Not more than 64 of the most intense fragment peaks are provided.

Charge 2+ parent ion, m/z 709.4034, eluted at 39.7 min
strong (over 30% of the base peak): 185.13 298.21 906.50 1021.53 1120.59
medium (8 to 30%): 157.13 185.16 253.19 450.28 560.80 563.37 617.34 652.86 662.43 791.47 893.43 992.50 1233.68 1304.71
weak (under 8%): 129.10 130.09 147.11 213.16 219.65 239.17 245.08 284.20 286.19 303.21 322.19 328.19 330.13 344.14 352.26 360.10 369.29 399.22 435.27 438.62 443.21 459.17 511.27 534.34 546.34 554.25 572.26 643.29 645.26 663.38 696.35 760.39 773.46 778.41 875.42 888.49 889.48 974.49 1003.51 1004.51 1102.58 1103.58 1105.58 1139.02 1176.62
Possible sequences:
- IALVDDEVLFRK - confident
PTMs: none
Molecular formula: C65H108N16O19
Theoretical neutral mass: 1416.7977 Da
Precursor mass error: -3.8 ppm
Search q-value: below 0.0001
From protein: Two component transcriptional regulator, LuxR family (Fjoh_0036, A5FNZ8)
Residues: 7-18
Explained peaks: 1021.53 [y8]; 185.13 [b2]; 1120.59 [y9]; 298.21 [b3]; 906.50 [y7]; 1233.68 [y10]; 157.13 [a2]; 791.47 [y6]; 185.16 [int. LV-CO]; 617.34 [y10++]; 563.37 [y4]; 662.43 [y5]; 560.80 [y9++]; 450.28 [y3]; 652.86 [y11++]; 1304.71 [y11]; 1004.51 [y8-NH3]; 303.21 [y2]; 328.19 [int. LVD]; 213.16 [int. LV]; 1003.51 [y8-H2O]; 511.27 [y8++]; 459.17 [int. VDDE]; 1103.58 [y9-NH3]; 284.20 [int. ALV]; 129.10 [y1-H2O]; 1102.58 [y9-H2O]; 147.11 [y1]; 360.10 [int. DDE]; 773.46 [y6-H2O]; 546.34 [y4-NH3]; 330.13 [int. VDD]; 245.08 [int. DE]; 130.09 [y1-NH3]; 888.49 [y7-H2O]; 889.48 [y7-NH3]; 344.14 [int. DEV]; 443.21 [int. LVDD]; 399.22 [int. ALVD]; 286.19 [y2-NH3]

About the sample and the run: The analysed material came from Flavobacterium johnsoniae UW101. The proteins were cleaved with trypsin. The mass spectrometer used for acquisition was Orbitrap Fusion Lumos.